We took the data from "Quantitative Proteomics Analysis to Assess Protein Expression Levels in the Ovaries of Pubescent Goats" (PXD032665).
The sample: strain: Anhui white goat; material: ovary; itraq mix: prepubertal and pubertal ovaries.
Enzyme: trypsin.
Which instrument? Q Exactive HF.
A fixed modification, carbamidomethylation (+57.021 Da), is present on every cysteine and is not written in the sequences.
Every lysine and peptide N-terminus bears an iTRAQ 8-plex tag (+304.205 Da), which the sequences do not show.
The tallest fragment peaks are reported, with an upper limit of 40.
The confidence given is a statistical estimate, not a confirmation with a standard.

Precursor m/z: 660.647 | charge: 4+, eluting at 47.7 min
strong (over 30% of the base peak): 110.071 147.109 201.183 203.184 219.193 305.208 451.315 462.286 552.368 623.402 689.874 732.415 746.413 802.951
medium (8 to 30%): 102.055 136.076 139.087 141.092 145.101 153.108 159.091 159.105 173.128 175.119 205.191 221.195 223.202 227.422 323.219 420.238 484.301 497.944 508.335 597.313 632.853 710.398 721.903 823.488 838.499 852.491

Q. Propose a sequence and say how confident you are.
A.
#1 DAKPEDNLLVLTVATK (0.99)

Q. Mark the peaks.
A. imm(E) at 102.055; b1 at 420.238; y1 at 451.315; b3(2+) at 462.286; y2 at 552.368; y3 at 623.402; b6(2+) at 632.853; b7(2+) at 689.874; b8(2+) at 746.413; b9(2+) at 802.951; b10(2+) at 852.491

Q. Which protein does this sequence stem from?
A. Procollagen-lysine,2-oxoglutarate 5-dioxygenase 1 (PLOD1, A0A8C2XYH0), residues 21 to 36.

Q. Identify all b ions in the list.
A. b1, b3, b6, b7, b8, b9 and b10.

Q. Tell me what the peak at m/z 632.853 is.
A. Identity of m/z 632.853: b6(2+) - the first 6 residues (DAKPED), charge 2+.

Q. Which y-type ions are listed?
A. y1, y2 and y3.